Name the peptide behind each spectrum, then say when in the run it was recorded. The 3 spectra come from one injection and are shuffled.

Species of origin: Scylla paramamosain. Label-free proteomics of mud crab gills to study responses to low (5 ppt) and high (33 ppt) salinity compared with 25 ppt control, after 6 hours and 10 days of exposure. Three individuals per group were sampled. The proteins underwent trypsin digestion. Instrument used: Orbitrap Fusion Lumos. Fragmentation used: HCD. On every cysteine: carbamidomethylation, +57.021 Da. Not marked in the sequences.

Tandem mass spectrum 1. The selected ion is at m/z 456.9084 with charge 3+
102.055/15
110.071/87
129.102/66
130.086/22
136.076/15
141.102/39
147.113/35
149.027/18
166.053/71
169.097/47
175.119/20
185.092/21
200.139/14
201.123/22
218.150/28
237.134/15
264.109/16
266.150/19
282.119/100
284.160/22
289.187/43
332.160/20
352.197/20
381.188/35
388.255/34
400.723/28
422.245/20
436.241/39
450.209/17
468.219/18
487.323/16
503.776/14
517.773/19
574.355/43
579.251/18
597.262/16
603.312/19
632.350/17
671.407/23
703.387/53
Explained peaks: 147.11 -> y1 +K, 218.15 -> y2 +A, 289.19 -> y3 +A, 388.26 -> y4 +V, 487.32 -> y5 +V, 574.36 -> y6 +S, 671.41 -> y7 +P, 282.12 -> b3 +SGH, 381.19 -> b4 +V, 468.22 -> b5 +S, 597.26 -> b6 +E, 129.10 -> y1-H2O, 130.09 -> y1-NH3, 200.14 -> y2-H2O, 201.12 -> y2-NH3, 264.11 -> b3-H2O, 450.21 -> b5-H2O, 579.25 -> b6-H2O, 185.09 -> PS internal, 237.13 -> HV internal, 266.15 -> PSV-H2O internal, 284.16 -> PSV internal, 102.06 -> imm. E, 110.07 -> imm. H
ID: SGHVSETPSVVAAK [high, 99%]
tR = 15.1 min

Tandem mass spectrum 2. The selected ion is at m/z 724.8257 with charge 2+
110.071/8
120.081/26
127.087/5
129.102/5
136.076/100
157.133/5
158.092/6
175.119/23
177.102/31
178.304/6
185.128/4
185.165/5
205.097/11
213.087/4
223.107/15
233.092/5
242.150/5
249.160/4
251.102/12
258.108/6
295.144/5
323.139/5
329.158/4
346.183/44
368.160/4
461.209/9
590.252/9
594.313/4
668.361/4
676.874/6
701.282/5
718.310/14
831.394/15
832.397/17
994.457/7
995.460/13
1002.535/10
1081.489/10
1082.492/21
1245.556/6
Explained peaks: 175.12 -> y1 +R, 346.18 -> y3 +GN, 461.21 -> y4 +D, 590.25 -> y5 +E, 718.31 -> y6 +Q, 831.39 -> y7 +L, 994.46 -> y8 +Y, 1081.49 -> y9 +S, 205.10 -> b2 +GF, 368.16 -> b3 +Y, 158.09 -> y1-NH3, 329.16 -> y3-NH3, 701.28 -> y6-NH3, 177.10 -> a2, 223.11 -> YS-CO internal, 233.09 -> YS-H2O internal, 242.15 -> LQ internal, 251.10 -> YS internal, 258.11 -> QE internal, 120.08 -> imm. F, 136.08 -> imm. Y
ID: GFYSYLQEDGNR [high, 99%]
tR = 36.9 min

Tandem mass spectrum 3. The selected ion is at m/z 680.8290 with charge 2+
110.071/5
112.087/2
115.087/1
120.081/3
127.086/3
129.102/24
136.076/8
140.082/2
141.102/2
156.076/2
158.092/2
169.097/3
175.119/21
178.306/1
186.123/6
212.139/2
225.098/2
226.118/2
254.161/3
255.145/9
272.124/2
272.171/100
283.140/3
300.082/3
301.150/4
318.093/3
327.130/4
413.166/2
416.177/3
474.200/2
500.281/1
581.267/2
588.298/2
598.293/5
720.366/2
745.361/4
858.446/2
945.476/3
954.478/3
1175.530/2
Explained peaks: 175.12 -> y1 +R, 272.17 -> y2 +P, 598.29 -> y5 +PND, 745.36 -> y6 +F, 858.45 -> y7 +L, 945.48 -> y8 +S, 1175.53 -> y10 +DD, 186.12 -> b2 +GK, 301.15 -> b3 +D, 416.18 -> b4 +D, 158.09 -> y1-NH3, 254.16 -> y2-H2O, 255.15 -> y2-NH3, 581.27 -> y5-NH3, 169.10 -> b2-NH3, 283.14 -> b3-H2O, 300.08 -> DDS-H2O internal, 318.09 -> DDS internal, 327.13 -> PND internal, 474.20 -> FPND internal, 112.09 -> imm. R-NH3, 120.08 -> imm. F
ID: GKDDSLFPNDPR [high, 99%]
tR = 24.1 min